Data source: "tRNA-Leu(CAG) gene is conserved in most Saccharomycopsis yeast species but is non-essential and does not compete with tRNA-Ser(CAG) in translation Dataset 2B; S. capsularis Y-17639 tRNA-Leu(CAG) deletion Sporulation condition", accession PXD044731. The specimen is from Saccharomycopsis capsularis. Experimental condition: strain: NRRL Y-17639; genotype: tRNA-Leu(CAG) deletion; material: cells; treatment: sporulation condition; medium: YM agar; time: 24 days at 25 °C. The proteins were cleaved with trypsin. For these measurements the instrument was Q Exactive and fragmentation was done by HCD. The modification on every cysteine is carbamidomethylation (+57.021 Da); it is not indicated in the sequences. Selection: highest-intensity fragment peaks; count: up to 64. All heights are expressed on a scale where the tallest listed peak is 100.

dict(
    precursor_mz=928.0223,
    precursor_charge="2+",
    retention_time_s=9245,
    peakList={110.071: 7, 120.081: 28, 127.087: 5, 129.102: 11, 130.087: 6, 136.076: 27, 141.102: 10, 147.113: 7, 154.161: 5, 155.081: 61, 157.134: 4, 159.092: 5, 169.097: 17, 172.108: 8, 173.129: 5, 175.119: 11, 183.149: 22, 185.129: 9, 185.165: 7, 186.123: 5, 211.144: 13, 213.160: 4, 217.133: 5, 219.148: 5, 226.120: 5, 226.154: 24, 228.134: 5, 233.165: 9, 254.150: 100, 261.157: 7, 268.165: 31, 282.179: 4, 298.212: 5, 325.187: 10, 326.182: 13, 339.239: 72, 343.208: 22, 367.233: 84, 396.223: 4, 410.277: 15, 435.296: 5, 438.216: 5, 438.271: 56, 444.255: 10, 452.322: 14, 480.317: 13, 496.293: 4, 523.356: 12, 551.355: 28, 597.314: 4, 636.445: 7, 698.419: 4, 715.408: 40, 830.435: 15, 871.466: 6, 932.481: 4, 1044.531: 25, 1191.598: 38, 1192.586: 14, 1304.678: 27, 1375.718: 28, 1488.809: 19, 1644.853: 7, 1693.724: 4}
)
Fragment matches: y1 = 175.12; y3 = 343.21; y4 = 444.26; y7 = 715.41; y8 = 830.44; y10 = 1044.53; y11 = 1191.60; y12 = 1304.68; y13 = 1375.72; y14 = 1488.81; b2 = 211.14; b3 = 268.17; b4 = 367.23; b5 = 480.32; b6 = 551.36; y3-NH3 = 326.18; a2 = 183.15; a4 = 339.24; a5 = 452.32; a6 = 523.36; int. PG-CO = 127.09; int. PA-CO = 141.10; int. PG = 155.08; int. IA-CO = 157.13; int. PA = 169.10; int. IA = 185.13; int. VI-CO = 185.17; int. VI = 213.16; int. LF-CO = 233.17; int. PGV = 254.15; int. LF = 261.16; int. IAL = 298.21; int. PGVIA = 438.27; imm. F = 120.08
Peptide: IPGVIALFDVDGTLTPAR
How sure: 99%
Theoretical neutral mass: 1854.0251 Da | Mass error: +2.7 ppm | Explained intensity: 79% | Bonds covered: 12 of 17 | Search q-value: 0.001 | Protein match: Phosphomannomutase (DASC09_009370, A0AAV5QFT5) | Location: 9-26 | Measured neutral mass: 1854.030 Da | Cleavage: one end was not made by the enzyme | Order not fixed by the main ion series: I1-P2, D9-V10, G12-L14, P16-A17